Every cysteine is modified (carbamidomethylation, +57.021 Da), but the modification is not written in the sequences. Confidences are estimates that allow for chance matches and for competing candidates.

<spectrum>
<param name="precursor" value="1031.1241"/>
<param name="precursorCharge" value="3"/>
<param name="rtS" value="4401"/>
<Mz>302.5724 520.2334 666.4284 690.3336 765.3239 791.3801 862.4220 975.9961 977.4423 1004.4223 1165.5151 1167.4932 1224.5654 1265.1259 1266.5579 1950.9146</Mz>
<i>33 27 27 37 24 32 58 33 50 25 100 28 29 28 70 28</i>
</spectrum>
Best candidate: FEDGPNSTGVYMQASQLTGMDATGINDGSK, probability 90%
Elemental formula: C128H199N35O50S2 | Theoretical neutral mass: 3090.3546 Da | Precursor error: -1.3 ppm | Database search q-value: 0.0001 | Source protein: Cholesterol oxidase (ASPBRDRAFT_204420, A0A1L9URA2) | Protein positions: 296-325
Peak identities: 520.23 (y5+), 690.33 (y7+), 791.38 (y8+), 862.42 (y9+), 977.44 (y10+), 1165.52 (y12+), 1266.56 (y13+), 1004.42 (b10+), 1167.49 (b11+)

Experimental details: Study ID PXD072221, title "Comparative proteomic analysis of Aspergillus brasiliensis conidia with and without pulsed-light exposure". The specimen is from Aspergillus brasiliensis CBS 101740. Experimental condition: strain: CBS 101740; material: conidia; treatment: pulsed light; dose: 1.24 J/cm2. Protein digestion was performed with trypsin. Measured on Q Exactive HF.